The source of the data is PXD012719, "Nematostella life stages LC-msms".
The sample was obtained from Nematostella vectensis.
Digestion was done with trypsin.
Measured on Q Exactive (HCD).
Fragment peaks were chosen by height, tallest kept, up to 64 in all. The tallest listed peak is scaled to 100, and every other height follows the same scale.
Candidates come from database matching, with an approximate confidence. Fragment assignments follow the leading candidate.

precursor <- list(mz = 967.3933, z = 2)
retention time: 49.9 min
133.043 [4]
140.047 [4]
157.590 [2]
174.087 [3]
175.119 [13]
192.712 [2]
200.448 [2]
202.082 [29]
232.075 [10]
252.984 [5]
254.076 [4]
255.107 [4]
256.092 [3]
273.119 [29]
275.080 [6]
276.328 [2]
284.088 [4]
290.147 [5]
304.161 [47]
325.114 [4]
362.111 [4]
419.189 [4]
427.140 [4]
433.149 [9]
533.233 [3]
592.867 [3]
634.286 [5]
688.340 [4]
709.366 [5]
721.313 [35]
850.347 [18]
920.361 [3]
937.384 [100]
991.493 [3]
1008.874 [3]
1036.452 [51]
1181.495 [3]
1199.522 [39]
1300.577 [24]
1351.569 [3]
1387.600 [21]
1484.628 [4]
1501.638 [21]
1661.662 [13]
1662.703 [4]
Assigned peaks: 133.04 = C(cam) immonium, 174.09 = a2, 175.12 = y1, 202.08 = b2, 232.08 = internal-AC(+57.02), 255.11 = b3-H2O, 256.09 = b3-NH3, 273.12 = b3, 275.08 = internal-C(+57.02)N, 304.16 = y2, 362.11 = internal-C(+57.02)NS, 419.19 = y3, 433.15 = b4, 533.23 = y4, 634.29 = y5, 721.31 = y6, 850.35 = y7, 920.36 = y8-NH3, 937.38 = y8, 1036.45 = y9, 1181.50 = y10-H2O, 1199.52 = y10, 1300.58 = y11, 1387.60 = y12, 1484.63 = y13-NH3, 1501.64 = y13, 1661.66 = y14
Shortlist:
1) NSAC(+57.02)NSTYVSESTNDER (0.99)
Calculated monoisotopic mass: 1932.7756 Da
Precursor error: -1.8 ppm
Explained intensity: 89%
Bonds covered: 15 of 16
From protein: Cysteine and histidine-rich domain-containing protein 1 (NEMVEDRAFT_v1g102256, A7S2K5)
Location: 159-175
Protein's organism: Nematostella vectensis
Precursor neutral mass: 1932.772 Da
Stretches of unproven order: N1-S2